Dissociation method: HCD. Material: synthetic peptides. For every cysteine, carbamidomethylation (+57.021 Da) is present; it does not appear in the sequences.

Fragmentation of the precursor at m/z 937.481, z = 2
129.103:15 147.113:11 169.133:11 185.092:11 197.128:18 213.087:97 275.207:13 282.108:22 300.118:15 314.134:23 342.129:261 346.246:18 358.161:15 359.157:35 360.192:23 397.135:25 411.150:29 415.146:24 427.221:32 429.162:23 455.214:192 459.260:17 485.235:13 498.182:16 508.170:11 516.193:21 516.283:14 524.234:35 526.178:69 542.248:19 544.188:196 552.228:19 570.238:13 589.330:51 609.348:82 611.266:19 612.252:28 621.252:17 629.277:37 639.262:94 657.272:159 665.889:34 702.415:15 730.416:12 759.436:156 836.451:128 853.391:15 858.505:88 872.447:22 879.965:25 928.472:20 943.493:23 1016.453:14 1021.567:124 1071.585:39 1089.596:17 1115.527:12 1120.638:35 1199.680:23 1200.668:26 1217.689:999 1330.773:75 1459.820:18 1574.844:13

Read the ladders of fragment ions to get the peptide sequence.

Neutral precursor mass: 1872.947 Da, from m/z 937.481 at charge 2+.

y ions, from the C-terminus, starting at water plus a proton (19.018):
y1 147.113: +128.095 = K
y2 275.207: +128.094 = K
y3 346.246: +71.039 = A
y5 589.330: +243.084 = possibly D + Q, or E + N, or G + W
y6 702.415: +113.085 = L/I
y7 759.436: +57.021 = G
y8 858.505: +99.069 = V
y9 1021.567: +163.062 = Y
y10 1120.638: +99.071 = V
y11 1217.689: +97.051 = P
y12 1330.773: +113.084 = L/I
y13 1459.820: +129.047 = E
y14 1574.844: +115.024 = D
Subtract the last y ion from the whole peptide (MH+): 299.11 = unidentified residues

b ladder, starting at 1.007 for a proton, read from the N-terminus:
b? 300.118: +299.111 = unidentified residues
b? 415.146: +115.028 = D
b? 544.188: +129.042 = E
b? 657.272: +113.084 = L/I
b? 853.391: +196.119 = possibly P + V
b? 1016.453: +163.062 = Y
b? 1115.527: +99.074 = V

Sequence with mass gaps: [299.111]DELPVYVGL[243.084]AKK. Each L may be isoleucine.

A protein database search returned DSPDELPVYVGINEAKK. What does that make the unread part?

299.111 = DSP (calculated 299.112)
243.084 = NE (calculated 243.086)
Whole peptide: calculated 1872.947 Da, measured 1872.947.

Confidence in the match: 0.99
Fragment assignments:
129.103	y1-H2O
147.113	y1
169.133	int PV-CO
185.092	int SP
197.128	int PV
213.087	int PD
275.207	y2
282.108	b3-H2O
300.118	b3
342.129	int PDE
346.246	y3
358.161	int DEL
360.192	int PVY
397.135	b4-H2O
415.146	b4
429.162	int SPDE
455.214	int PDEL
459.260	int PVYV
516.193	a5
516.283	int PVYVG
526.178	b5-H2O
544.188	b5
589.330	y5
609.348	y11(2+)
629.277	a6
639.262	b6-H2O
657.272	b6
665.889	y12(2+)
702.415	y6
730.416	y13(2+)
759.436	y7
836.451	y15(2+)
853.391	b8
858.505	y8
879.965	y16(2+)
928.472	precursor-H2O(2+)
1016.453	b9
1021.567	y9
1115.527	b10
1120.638	y10
1199.680	y11-H2O
1200.668	y11-NH3
1217.689	y11
1330.773	y12
1459.820	y13
1574.844	y14